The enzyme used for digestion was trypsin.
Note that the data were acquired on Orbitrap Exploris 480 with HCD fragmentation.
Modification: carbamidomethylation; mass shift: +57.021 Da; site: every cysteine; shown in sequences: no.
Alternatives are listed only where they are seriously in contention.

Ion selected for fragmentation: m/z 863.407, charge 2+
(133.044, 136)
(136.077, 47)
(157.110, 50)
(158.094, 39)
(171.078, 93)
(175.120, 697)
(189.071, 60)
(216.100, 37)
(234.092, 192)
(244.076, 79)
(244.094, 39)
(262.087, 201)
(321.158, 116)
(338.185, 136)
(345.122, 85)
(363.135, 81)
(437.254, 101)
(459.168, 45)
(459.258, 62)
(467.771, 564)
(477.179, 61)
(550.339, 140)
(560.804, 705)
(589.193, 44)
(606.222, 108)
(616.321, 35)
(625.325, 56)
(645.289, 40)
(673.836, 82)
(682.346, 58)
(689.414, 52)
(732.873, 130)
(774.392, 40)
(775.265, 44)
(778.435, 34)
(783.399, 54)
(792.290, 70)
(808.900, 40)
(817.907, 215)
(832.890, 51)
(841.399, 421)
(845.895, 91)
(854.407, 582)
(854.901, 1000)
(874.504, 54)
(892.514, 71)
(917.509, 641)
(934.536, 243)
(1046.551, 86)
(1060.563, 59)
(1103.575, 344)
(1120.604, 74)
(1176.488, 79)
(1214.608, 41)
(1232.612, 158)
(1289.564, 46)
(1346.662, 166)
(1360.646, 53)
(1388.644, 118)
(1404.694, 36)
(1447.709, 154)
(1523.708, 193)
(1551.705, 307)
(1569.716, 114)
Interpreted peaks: 175.120 = y1+ +R | 338.185 = y2+ +Y | 437.254 = y3+ +V | 550.339 = y4+ +I | 934.536 = y7+ +PMR | 467.771 = y7++ | 1120.604 = y9+ +GE | 560.804 = y9++ | 625.325 = y10++ +E | 682.346 = y11++ +N | 732.873 = y12++ +T | 783.399 = y13++ +T | 262.087 = b2+ +CT | 363.135 = b3+ +T | 477.179 = b4+ +N | 606.222 = b5+ +E | 792.290 = b7+ +GE | 1176.488 = b10+ +PMR | 1289.564 = b11+ +I | 645.289 = b11++ | 1388.644 = b12+ +V | 1551.705 = b13+ +Y | 157.110 = y1-H2O+ | 158.094 = y1-NH3+ | 321.158 = y2-NH3+ | 689.414 = y5-NH3+ | 917.509 = y7-NH3+ | 459.258 = y7-NH3++ | 1046.551 = y8-NH3+ | 1103.575 = y9-NH3+ | 1232.612 = y10-NH3+ | 616.321 = y10-H2O++ | 1346.662 = y11-NH3+ | 673.836 = y11-NH3++ | 1447.709 = y12-NH3+ | 774.392 = y13-H2O++ | 244.076 = b2-H2O+ | 345.122 = b3-H2O+ | 459.168 = b4-H2O+ | 589.193 = b5-NH3+ | 775.265 = b7-NH3+ | 133.044 = a1+ | 234.092 = a2+ | 1360.646 = a12+ | 1523.708 = a13+ | 854.407 = p-H2O++ | 854.901 = p-NH3++ | 216.100 = TN internal | 244.094 = NE internal | 136.077 = immonium Y
Ranking: {"CTTNEGEPMRIVYR": 0.99}
Modifications: only the fixed ones
Elemental formula: C71H116N22O24S2
Intensity explained: 86%
Cleavages seen: 10 of 13
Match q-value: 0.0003
Neutral mass: 1724.799 Da
Termini: one end was not made by the enzyme